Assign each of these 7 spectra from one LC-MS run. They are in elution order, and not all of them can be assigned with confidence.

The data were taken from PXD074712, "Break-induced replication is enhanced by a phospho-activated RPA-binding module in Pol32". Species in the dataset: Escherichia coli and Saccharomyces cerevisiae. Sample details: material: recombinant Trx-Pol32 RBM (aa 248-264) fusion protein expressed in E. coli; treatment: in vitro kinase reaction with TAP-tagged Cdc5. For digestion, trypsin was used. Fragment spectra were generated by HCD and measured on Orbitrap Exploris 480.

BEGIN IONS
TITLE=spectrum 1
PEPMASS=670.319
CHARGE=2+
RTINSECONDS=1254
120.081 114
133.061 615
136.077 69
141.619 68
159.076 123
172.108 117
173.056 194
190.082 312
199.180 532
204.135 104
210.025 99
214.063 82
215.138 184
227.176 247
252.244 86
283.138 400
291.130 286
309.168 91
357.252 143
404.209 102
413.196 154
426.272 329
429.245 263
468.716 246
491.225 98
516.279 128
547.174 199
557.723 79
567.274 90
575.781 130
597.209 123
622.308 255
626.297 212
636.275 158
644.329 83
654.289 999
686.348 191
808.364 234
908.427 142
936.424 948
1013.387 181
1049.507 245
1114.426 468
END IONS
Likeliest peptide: no reliable match
Neutral mass: 1338.623 Da

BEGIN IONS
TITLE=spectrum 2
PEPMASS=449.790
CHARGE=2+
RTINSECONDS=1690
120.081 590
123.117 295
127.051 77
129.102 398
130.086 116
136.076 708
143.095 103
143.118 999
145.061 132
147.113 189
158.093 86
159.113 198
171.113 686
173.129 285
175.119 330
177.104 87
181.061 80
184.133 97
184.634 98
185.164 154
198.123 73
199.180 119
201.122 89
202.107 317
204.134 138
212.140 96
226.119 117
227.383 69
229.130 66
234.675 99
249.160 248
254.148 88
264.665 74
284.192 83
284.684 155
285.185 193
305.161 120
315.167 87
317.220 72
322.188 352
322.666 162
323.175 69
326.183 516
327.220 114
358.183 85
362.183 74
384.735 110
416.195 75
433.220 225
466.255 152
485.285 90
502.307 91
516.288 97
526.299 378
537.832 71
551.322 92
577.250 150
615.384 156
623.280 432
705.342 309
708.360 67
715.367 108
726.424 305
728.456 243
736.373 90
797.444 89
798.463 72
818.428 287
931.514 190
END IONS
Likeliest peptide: AVILNAGIK
How sure: strong
Alternative assignments: none in contention
Calculated mass: 897.5648 Da | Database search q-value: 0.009 | From protein: DNA helicase IV (helD, P15038) | Neutral mass: 897.565 Da
Annotation: 143.118 is a2 | 171.113 is b2 | 129.102 is y1-18 | 728.456 is y7 | 147.113 is y1 | 615.384 is y6 | 130.086 is y1-17 | 502.307 is y5 | 284.192 is b3 | 317.220 is y3

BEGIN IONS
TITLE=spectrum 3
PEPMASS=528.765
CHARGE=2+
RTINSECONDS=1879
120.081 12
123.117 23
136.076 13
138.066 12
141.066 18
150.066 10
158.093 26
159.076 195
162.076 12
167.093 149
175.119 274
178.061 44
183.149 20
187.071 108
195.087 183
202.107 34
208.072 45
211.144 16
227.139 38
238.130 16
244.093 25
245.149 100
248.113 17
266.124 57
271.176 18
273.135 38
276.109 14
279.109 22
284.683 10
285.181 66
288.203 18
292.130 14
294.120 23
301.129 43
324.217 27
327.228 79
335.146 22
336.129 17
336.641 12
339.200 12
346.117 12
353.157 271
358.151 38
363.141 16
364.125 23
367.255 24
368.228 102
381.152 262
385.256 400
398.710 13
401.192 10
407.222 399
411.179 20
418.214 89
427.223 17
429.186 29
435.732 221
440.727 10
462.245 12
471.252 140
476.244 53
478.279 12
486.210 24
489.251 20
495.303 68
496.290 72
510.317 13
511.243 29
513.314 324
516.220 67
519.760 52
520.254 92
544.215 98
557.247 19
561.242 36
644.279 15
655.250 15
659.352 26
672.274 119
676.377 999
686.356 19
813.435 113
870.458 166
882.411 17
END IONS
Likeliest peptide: M[Oxidation]GNPQQPLR
How sure: weak
Alternative assignments: none in contention
Neutral mass: 1055.515 Da
Annotation: 385.256 is y3 | 513.314 is y4 | 175.119 is y1 | 672.274 is b6 | 368.228 is y3-17 | 544.215 is b5 | 520.254 is precursor-17^2+ | 496.290 is y4-17 | 495.303 is y4-18 | 516.220 is a5 | 519.760 is precursor-18^2+ | 158.093 is y1-17 | 288.203 is y2 | 271.176 is y2-17 | 141.066 is b2-64 | 882.411 is b8 | 644.279 is a6 | 655.250 is b6-17 | 339.200 is internal-QPL

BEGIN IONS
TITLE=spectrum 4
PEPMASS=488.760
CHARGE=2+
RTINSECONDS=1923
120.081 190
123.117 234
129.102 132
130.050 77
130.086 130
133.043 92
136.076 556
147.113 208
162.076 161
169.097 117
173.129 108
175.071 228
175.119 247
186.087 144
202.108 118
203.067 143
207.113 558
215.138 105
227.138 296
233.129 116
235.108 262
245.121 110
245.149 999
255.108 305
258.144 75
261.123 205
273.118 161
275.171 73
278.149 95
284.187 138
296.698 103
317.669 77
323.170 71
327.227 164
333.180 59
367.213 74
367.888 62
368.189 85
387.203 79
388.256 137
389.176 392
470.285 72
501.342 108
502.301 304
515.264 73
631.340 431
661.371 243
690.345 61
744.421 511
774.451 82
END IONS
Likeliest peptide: DSLC[Carbamidomethyl]LLQK
How sure: strong
Alternative assignments: none in contention
Calculated mass: 975.5059 Da | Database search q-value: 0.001 | From protein: RecBCD enzyme subunit RecD (recD, P04993) | Neutral mass: 975.505 Da
Annotation: 661.371 is y5 | 175.071 is a2 | 147.113 is y1 | 203.067 is b2 | 388.256 is y3 | 129.102 is y1-18 | 130.086 is y1-17 | 501.342 is y4 | 133.043 is imm C(cam) | 774.451 is y6 | 258.144 is y2-17 | 275.171 is y2

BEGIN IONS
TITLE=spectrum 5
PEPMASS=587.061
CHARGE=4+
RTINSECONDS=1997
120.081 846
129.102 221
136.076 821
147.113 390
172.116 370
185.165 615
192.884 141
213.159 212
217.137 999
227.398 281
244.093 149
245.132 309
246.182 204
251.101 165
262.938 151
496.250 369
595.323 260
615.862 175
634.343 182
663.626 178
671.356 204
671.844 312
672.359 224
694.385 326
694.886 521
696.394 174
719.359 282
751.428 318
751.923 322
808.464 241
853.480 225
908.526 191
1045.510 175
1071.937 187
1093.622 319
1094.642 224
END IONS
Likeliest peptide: MLEDQNLISAHGKTIVVYGTR
How sure: strong
Alternative assignments: none in contention
Calculated mass: 2344.2209 Da | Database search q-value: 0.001 | From protein: cAMP-activated global transcriptional regulator CRP (crp, P0ACK0) | Neutral mass: 2344.215 Da
Annotation: 217.137 is a2 | 136.076 is imm Y | 185.165 is internal-IV-28 | 694.886 is y13^2+ | 496.250 is y4 | 694.385 is y6 | 751.923 is y14^2+ isotope | 1093.622 is y10 | 751.428 is y14^2+ | 245.132 is b2 | 719.359 is b13^2+ | 595.323 is y5 | 213.159 is internal-IV | 908.526 is y8 | 615.862 is y11^2+ | 244.093 is internal-DQ

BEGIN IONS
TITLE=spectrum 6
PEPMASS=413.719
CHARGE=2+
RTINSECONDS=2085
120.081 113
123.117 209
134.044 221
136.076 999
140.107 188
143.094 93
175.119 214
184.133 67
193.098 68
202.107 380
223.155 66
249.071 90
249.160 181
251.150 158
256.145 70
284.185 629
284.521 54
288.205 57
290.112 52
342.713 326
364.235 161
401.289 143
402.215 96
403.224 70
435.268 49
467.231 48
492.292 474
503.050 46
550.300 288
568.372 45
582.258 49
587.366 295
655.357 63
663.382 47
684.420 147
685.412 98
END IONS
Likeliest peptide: no confident match
Neutral mass: 825.423 Da

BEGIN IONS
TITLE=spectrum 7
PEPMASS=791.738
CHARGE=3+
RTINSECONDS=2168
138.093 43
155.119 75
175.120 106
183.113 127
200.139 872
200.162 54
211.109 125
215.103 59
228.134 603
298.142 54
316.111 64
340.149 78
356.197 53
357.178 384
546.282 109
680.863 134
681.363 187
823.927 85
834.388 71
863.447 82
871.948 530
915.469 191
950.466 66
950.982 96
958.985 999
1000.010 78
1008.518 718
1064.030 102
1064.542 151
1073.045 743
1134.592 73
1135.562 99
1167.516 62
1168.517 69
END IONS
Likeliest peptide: no peptide assigned
Neutral mass: 2372.192 Da